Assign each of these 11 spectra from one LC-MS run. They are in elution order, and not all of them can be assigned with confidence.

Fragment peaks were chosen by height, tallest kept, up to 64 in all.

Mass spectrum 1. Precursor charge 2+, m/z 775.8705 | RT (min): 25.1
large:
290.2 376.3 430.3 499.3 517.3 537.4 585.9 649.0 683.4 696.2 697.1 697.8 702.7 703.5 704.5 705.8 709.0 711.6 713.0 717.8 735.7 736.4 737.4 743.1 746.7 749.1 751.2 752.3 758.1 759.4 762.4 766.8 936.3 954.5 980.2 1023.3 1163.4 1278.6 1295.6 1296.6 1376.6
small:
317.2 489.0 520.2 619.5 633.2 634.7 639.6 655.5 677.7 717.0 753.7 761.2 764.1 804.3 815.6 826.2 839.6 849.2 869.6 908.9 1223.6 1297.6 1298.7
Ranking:
* (tmt)-SLS(ph)PSHLTEDR [90%]
* (tmt)-SLSPS(ph)HLTEDR [10%]
The peaks do not settle the modification site.
Matched peaks for the first candidate: 290.2: y2 | 520.2: y4 | 633.2: y5 | 954.5: y8 | 317.2: b1 | 430.3: b2 | 1376.6: b10 | 752.3: y6-H2O | 839.6: y7-H2O | 1023.3: y9-H3PO4 | 499.3: b3-H3PO4 | 683.4: b5-H3PO4 | 1278.6: b10-H3PO4 | 766.8: prec-H2O(2+)

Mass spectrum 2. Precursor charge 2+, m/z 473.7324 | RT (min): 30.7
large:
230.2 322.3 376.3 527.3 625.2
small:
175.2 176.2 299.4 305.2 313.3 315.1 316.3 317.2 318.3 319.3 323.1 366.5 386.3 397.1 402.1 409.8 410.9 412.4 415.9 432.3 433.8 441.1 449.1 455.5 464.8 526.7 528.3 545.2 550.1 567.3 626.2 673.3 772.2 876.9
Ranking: unassigned

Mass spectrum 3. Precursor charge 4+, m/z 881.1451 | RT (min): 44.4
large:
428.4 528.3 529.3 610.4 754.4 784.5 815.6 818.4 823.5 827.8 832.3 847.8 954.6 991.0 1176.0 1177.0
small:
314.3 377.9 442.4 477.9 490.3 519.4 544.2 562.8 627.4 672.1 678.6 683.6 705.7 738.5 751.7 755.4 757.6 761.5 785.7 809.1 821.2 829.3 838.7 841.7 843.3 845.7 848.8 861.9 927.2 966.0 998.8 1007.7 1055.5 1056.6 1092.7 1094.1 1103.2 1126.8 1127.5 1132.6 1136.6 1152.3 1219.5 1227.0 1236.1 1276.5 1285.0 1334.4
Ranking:
* (tmt)-VAEPGAEATS(ph)STGEES(ph)GSEHPPAVPMHNK(tmt) [30%]
* (tmt)-VAEPGAEATSS(ph)TGEES(ph)GSEHPPAVPMHNK(tmt) [15%]
* (tmt)-VAEPGAEATS(ph)STGEESGS(ph)EHPPAVPMHNK(tmt) [10%]
* (tmt)-VAEPGAEATS(ph)S(ph)TGEESGSEHPPAVPMHNK(tmt) [10%]
* another sequence or form [35%]
The peaks do not settle the modification site.
Matched peaks for the first candidate: 490.3: y2 | 627.4: y3 | 428.4: y5(2+) | 815.6: y13(2+) | 823.5: y20(3+) | 529.3: b3 | 683.6: b5 | 754.4: b6 | 442.4: b7(2+) | 1055.5: b9 | 528.3: b9(2+) | 1334.4: b24(2+) | 1103.2: b20-H3PO4(2+) | 477.9: y6(2+) or b8(2+) | 610.4: y9(2+) or y3-NH3 | 954.6: y6 or b8 | 755.4: b6 isotope

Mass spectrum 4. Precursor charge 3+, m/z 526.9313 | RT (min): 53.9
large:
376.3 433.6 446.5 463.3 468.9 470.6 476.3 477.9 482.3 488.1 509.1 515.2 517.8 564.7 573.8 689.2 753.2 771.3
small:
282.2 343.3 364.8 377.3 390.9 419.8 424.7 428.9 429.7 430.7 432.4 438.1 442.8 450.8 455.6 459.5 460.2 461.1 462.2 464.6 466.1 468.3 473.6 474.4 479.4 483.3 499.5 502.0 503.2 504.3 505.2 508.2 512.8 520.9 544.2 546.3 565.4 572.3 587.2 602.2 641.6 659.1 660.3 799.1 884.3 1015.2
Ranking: no confident match

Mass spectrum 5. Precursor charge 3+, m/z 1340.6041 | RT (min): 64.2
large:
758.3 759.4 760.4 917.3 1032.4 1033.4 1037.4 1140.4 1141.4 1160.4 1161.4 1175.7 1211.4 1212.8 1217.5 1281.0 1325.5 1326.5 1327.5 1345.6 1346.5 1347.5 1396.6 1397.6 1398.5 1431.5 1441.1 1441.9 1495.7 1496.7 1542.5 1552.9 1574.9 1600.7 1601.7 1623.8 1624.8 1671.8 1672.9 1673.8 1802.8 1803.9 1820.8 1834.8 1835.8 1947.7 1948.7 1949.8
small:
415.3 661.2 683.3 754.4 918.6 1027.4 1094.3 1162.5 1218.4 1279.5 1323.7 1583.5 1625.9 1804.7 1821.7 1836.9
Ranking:
* (tmt)-GQPGNAYDGAGQPSAAYLSM(ox)SQGAVANANST(ph)PPPYER [65%]
* (tmt)-GQPGNAYDGAGQPSAAYLSM(ox)SQGAVANANS(ph)TPPPYER [30%]
The peaks do not settle the modification site.
Matched peaks for the first candidate: 661.2: y5 | 758.3: y6 | 1140.4: y9 | 1211.4: y10 | 1325.5: y11 | 1396.6: y12 | 1495.7: y13 | 1623.8: y15 | 1037.4: y19(2+) | 415.3: b2 | 683.3: b5 | 754.4: b6 | 917.3: b7 | 1032.4: b8 | 1160.4: b10 | 1217.5: b11 | 1345.6: b12 | 1600.7: b15 | 1671.8: b16 | 1834.8: b17 | 1441.1: b28(2+) | 1397.6: y13-H3PO4 | 1820.8: y17-H2O | 1281.0: y24-H2O(2+) or y24-NH3(2+) | 759.4: y6 isotope | 1033.4: b8 isotope | 1141.4: y9 isotope | 1218.4: b11 isotope | 1326.5: y11 isotope | 1346.5: b12 isotope | 1398.5: y13-H3PO4 isotope | 1496.7: y13 isotope | 1601.7: b15 isotope | 1624.8: y15 isotope | 1672.9: b16 isotope | 1835.8: b17 isotope

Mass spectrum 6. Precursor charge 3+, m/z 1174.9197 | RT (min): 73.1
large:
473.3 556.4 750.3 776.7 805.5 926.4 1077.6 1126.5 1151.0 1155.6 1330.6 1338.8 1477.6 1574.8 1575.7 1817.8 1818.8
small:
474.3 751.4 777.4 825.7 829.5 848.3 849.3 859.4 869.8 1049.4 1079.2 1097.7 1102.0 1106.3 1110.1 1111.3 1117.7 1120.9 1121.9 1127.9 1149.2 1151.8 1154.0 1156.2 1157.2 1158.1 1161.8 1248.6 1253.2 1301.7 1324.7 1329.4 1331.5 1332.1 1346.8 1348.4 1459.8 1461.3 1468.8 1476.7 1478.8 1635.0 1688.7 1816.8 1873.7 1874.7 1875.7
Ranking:
* (tmt)-EQTLQGAEEDEDLEGPPSYK(tmt)PPT(ph)PK(tmt) [90%]
Matched peaks: 473.3: y2 | 848.3: y5 | 825.7: y10(2+) | 829.5: b5 | 1330.6: b10 | 1574.8: b12 | 1816.8: b14 | 1873.7: b15 | 556.4: y3-H3PO4 | 750.3: y5-H3PO4 | 776.7: y10-H3PO4(2+) | 805.5: y11-H3PO4(2+) | 869.8: y12-H3PO4(2+) | 926.4: y13-H3PO4(2+) | 1476.7: b23-H3PO4(2+) | 474.3: y2 isotope | 1331.5: b10 isotope

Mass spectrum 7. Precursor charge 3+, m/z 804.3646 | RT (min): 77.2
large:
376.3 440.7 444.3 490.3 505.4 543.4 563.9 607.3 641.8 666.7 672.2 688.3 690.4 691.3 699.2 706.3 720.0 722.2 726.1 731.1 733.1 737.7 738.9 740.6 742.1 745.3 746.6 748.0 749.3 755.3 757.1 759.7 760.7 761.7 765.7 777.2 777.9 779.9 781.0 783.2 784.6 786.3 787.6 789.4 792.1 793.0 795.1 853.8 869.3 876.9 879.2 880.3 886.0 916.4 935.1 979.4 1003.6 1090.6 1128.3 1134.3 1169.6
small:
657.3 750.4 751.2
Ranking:
* (tmt)-RESMFVFSS(ph)DDEEVTPAR [85%]
* (tmt)-RESMFVFS(ph)SDDEEVTPAR [5%]
The peaks do not settle the modification site.
Matched peaks for the first candidate: 444.3: y4 | 543.4: y5 | 672.2: y6 | 916.4: y8 | 979.4: b6 | 490.3: b6(2+) | 563.9: b7(2+) | 607.3: b8(2+) | 935.1: b13(2+) | 757.1: b11-H3PO4(2+) | 886.0: b13-H3PO4(2+)

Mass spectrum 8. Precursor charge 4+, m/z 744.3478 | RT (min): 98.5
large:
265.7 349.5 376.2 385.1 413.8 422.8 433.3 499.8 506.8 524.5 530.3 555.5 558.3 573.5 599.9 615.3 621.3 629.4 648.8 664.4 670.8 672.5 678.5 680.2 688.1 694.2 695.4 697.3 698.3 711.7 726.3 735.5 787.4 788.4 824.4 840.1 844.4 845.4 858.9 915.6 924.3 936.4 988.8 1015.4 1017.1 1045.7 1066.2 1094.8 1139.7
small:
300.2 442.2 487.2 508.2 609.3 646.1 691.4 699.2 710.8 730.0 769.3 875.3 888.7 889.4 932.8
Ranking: unidentified

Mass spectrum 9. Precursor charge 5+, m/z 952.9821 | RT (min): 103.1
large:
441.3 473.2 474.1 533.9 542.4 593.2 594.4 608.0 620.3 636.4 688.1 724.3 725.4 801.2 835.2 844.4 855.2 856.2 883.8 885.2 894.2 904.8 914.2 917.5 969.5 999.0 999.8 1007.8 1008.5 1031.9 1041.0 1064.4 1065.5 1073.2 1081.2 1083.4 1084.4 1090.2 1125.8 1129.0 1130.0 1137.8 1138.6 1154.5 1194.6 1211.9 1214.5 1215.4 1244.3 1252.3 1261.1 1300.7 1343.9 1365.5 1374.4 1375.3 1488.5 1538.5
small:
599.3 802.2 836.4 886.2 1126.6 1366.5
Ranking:
* (tmt)-FSEMMNNMGGDEDVDLPEVDGADDDS(ph)QDSDDEK(tmt)M(ox)PDLE [50%]
* (tmt)-FSEMMNNMGGDEDVDLPEVDGADDDSQDS(ph)DDEK(tmt)M(ox)PDLE [40%]
The peaks do not settle the modification site.
Matched peaks for the first candidate: 473.2: y4 | 620.3: y5 | 1538.5: y11 | 917.5: y13(2+) | 1211.9: y19(2+) | 1261.1: y20(2+) | 1374.4: y22(2+) | 593.2: b3 | 724.3: b4 | 855.2: b5 | 969.5: b6 | 1083.4: b7 | 542.4: b7(2+) | 1214.5: b8 | 1041.0: y16-H3PO4(2+) | 1488.5: y24(2+) or y25-H3PO4(2+) | 474.1: y4 isotope | 725.4: b4 isotope | 856.2: b5 isotope | 1084.4: b7 isotope | 1215.4: b8 isotope

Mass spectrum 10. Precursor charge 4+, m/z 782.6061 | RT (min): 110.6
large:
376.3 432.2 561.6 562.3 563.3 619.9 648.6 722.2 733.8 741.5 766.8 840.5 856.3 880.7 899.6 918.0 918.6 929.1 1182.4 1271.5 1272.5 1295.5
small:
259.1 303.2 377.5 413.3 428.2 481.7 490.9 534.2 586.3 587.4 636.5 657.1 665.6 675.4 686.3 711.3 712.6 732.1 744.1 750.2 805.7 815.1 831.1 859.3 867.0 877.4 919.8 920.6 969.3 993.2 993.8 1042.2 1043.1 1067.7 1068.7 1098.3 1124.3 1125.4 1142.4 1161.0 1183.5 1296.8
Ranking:
* (ac)-MEEPQSDPSVEPPLS(ph)QETFSDLWK(tmt) [85%]
* (ac)-MEEPQSDPSVEPPLSQET(ph)FSDLWK(tmt) [10%]
The peaks do not settle the modification site.
Matched peaks for the first candidate: 376.3: y1 | 562.3: y2 | 675.4: y3 | 877.4: y5 | 880.7: y12(2+) | 929.1: y13(2+) | 1043.1: y15(2+) | 303.2: b2 | 432.2: b3 | 859.3: b7 | 1142.4: b10 | 1271.5: b11 | 733.8: b13(2+) | 377.5: y1 isotope | 563.3: y2 isotope | 1272.5: b11 isotope

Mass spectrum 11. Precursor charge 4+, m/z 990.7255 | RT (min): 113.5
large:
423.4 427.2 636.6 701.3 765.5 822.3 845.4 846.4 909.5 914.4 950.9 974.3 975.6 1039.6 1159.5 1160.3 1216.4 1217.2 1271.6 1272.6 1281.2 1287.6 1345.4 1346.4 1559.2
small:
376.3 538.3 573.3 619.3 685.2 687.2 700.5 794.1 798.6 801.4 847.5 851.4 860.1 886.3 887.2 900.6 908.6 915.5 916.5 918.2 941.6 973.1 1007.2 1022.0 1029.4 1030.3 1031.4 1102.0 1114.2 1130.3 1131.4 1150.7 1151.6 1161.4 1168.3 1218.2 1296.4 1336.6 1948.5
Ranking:
* (tmt)-ETINNLDTSSS(ph)DFTILQEIEEPSLEPENEK(tmt) [30%]
* (tmt)-ETINNLDTSS(ph)SDFTILQEIEEPSLEPENEK(tmt) [30%]
* (tmt)-ETINNLDTS(ph)SSDFTILQEIEEPSLEPENEK(tmt) [25%]
* (tmt)-ETINNLDTSSSDFT(ph)ILQEIEEPSLEPENEK(tmt) [5%]
The peaks do not settle the modification site.
Matched peaks for the first candidate: 376.3: y1 | 619.3: y3 | 845.4: y5 | 423.4: y5(2+) | 1271.6: y9 | 636.6: y9(2+) | 701.3: y10(2+) | 765.5: y11(2+) | 950.9: y14(2+) | 1007.2: y15(2+) | 1114.2: y17(2+) | 573.3: b3 | 687.2: b4 | 801.4: b5 | 914.4: b6 | 1029.4: b7 | 1031.4: b16(2+) | 1159.5: b18(2+) | 1216.4: b19(2+) | 1345.4: b21(2+) | 1287.6: b10-NH3 | 1022.0: b16-H2O(2+) | 974.3: b15(2+) or y6 | 1336.6: b21-H2O(2+) or b21-NH3(2+) | 846.4: y5 isotope | 915.5: b6 isotope | 1272.6: y9 isotope

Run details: Sample source (organism): Homo sapiens. The study examines how short (3 h) amino acid withdrawal remodels the phosphoproteome of cytosolic and nuclear fractions of HEK293T cells. Fractionated samples from fed and starved cells were combined by TMT labelling, enriched for phosphopeptides and split into high-pH fractions. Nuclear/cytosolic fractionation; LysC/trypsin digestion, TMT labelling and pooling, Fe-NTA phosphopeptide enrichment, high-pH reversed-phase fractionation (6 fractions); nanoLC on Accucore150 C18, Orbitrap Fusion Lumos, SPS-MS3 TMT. Sample conditions: strain: HEK293T; material: cells; extract: phosphopeptide enrichment (Fe-NTA); fraction: 4. The protein sample was treated with trypsin for digestion. The mass spectrometer used was Orbitrap Fusion Lumos, with CID as the fragmentation method. Fragment m/z values are accurate only to about 0.5.